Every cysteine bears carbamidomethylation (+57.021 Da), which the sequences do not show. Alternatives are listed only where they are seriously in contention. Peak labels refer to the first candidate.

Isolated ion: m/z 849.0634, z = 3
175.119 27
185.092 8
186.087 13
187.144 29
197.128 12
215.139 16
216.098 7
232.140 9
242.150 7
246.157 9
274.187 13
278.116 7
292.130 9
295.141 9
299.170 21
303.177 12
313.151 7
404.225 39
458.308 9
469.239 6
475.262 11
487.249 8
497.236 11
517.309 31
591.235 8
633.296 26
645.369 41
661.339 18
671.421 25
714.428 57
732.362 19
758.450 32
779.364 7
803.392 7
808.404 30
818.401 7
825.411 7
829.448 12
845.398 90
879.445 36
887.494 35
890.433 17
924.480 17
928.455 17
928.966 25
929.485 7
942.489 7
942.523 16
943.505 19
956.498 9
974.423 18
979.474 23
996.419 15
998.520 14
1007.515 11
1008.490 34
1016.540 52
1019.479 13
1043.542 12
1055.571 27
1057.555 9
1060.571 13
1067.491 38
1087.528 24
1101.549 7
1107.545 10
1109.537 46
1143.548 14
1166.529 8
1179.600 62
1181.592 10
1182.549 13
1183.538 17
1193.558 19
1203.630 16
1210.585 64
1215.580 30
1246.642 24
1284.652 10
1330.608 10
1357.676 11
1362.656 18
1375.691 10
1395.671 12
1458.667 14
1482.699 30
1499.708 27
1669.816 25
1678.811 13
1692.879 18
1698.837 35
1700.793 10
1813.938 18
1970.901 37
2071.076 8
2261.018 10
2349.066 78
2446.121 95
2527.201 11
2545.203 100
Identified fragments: 175.119 y1; 197.128 b2; 274.187 y2; 295.141 internal-PSQ-H2O; 313.151 internal-PSQ; 845.398 y7; 928.455 y16 2+; 1067.491 y18 2+; 1087.528 y9; 1183.538 b11; 1215.580 y10; 1330.608 b12; 1362.656 y11; 1458.667 b13; 1482.699 y12-NH3; 1499.708 y12; 1669.816 y14; 1700.793 b15; 1970.901 y17; 2349.066 y20; 2446.121 y21
Possible peptides:
#1 VPSQYDADGLHFQLEPEESEVR - 0.99
Formula: C111H165N29O40
Error: -3.3 ppm
Matched intensity: 29%
Neutral mass: 2544.168 Da

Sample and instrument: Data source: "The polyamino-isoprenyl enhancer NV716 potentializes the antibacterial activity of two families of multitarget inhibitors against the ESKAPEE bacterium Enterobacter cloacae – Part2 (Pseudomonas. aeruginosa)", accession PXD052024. Sampled organism(s): Pseudomonas aeruginosa BWHPSA046. Cleaved with trypsin. For these measurements the instrument was Q Exactive Plus. Note that fragments of known charge are reported as if singly charged.